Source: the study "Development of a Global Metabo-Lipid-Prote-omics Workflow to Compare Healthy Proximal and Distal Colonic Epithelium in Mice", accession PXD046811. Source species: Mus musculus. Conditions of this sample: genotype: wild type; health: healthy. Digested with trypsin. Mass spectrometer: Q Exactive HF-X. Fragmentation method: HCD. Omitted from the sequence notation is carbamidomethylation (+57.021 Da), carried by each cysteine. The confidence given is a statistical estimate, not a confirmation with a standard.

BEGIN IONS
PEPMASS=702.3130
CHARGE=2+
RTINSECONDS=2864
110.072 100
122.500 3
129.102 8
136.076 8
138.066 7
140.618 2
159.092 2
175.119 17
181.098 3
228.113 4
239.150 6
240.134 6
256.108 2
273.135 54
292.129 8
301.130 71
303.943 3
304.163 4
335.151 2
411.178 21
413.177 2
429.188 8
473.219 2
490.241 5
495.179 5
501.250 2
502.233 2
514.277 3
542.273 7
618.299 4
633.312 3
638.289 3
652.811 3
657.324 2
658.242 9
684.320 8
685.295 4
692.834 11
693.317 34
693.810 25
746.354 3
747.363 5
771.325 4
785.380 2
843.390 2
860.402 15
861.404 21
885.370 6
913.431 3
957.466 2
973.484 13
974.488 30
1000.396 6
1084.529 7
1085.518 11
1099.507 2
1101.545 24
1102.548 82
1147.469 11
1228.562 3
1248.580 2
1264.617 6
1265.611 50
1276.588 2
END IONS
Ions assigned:
y(1)	175.119
y(2)	335.151
y(3)	495.179
y(4)	658.242
y(5)	771.325
y(6)	885.370
y(7)	1000.396
y(8)	1147.469
y(9)++	638.289
b(5)	633.312
b(2)-H2O	239.150
b(2)-NH3	240.134
b(4)-H2O	501.250
b(4)-NH3	502.233
p-H2O++	693.317
p-NH3++	693.810
imm Y	136.076
Best match: QKFDNLYCCR, probability 99%
Molecular formula: C59H90N18O18S2 | Theoretical neutral mass: 1402.6122 Da | Explained intensity: 19% | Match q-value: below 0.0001 | Precursor neutral mass: 1402.611 Da
Probably mixed in: HYQINQQWER (2+), giving b(2) 301.130, y(2) 304.163, b(3) 429.188, y(3) 490.241, b(4) 542.273, y(4) 618.299, y(5) 746.354, y(6) 860.402, y(7) 973.484, y(8) 1101.545